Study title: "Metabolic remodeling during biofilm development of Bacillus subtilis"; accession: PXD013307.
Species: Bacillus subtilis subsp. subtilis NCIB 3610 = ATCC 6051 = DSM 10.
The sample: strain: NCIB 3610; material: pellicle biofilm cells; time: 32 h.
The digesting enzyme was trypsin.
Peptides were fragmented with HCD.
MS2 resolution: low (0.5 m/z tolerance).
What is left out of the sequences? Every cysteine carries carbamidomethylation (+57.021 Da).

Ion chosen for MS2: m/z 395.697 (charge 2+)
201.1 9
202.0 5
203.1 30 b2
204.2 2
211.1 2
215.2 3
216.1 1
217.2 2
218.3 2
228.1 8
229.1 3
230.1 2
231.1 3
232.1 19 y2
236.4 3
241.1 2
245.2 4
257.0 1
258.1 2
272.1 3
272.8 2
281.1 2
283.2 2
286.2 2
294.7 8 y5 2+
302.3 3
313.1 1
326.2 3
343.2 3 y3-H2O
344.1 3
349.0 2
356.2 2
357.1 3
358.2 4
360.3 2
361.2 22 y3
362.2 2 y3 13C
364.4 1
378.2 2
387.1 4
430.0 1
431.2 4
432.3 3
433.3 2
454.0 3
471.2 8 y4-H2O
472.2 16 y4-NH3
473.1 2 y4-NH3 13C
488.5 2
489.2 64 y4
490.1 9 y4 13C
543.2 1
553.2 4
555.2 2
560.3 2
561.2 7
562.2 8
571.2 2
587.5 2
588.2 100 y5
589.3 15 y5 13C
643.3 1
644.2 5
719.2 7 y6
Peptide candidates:
1) AMVQEGR (prob. 99%)
Formula: C31H55N11O11S | Intensity explained: 68% | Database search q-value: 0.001 | Observed mass: 789.379 Da | Stretches of unproven order: G6-R7